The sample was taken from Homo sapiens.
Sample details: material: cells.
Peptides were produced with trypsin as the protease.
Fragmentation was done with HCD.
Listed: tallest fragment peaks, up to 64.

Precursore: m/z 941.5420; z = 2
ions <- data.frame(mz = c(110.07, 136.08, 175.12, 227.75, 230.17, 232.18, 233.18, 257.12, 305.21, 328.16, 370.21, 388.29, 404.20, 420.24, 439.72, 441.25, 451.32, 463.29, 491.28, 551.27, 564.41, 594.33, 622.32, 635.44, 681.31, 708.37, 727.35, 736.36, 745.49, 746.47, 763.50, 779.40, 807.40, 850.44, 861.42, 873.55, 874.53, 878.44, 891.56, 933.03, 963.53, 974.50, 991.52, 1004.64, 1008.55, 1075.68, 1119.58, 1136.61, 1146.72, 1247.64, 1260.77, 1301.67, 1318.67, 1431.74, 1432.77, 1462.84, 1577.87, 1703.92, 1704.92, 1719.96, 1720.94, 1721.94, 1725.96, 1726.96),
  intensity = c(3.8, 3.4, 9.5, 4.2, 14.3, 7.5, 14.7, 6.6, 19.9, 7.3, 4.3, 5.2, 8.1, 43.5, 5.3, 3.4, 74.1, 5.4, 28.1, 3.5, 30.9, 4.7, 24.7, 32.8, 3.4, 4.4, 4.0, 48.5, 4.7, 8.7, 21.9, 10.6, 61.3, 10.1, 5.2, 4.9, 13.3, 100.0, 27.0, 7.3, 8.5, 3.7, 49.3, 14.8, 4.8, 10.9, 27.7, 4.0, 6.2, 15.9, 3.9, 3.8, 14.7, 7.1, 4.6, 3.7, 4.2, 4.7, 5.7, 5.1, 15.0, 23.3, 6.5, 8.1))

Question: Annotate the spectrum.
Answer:
- y1 +K[TMTpro], 451.32
- y2 +I, 564.41
- y3 +A, 635.44
- y4 +Q, 763.50
- y5 +Q, 891.56
- y6 +I, 1004.64
- y7 +A, 1075.68
- y8 +A, 1146.72
- y9 +N, 1260.77
- y11 +AM, 1462.84
- b1 +[TMTpro]-D, 420.24
- b2 +A, 491.28
- b3 +M, 622.32
- b4 +N, 736.36
- b5 +A, 807.40
- b6 +A, 878.44
- b7 +I, 991.52
- b8 +Q, 1119.58
- b9 +Q, 1247.64
- b10 +A, 1318.67
- y4-18, 745.49
- y4-17, 746.47
- y5-17, 874.53
- b6-17, 861.42
- b7-17, 974.50
- a2, 463.29
- a3, 594.33
- a4, 708.37
- a5, 779.40
- a6, 850.44
- a7, 963.53
- precursor-17^2, 933.03
- int(QQ), 257.12
- int(QQA), 328.16
- int(IQQ), 370.21
- int(AIQQ), 441.25
- whole tag, 305.21

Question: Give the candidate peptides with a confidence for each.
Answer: [TMTpro]-DAMNAAIQQAIK[TMTpro]
Confidence: 0.99

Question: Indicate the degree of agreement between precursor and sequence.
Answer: Theoretical m/z = 941.5392, thus error = +2.9 ppm.

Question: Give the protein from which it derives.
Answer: Cytoplasmic 60S subunit biogenesis factor ZNF622 (ZNF622, Q969S3), residues 126 to 137.

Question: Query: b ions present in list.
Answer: b1, b2, b3, b4, b5, b6, b7, b8, b9 and b10.

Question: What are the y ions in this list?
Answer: y1, y2, y3, y4, y5, y6, y7, y8, y9 and y11.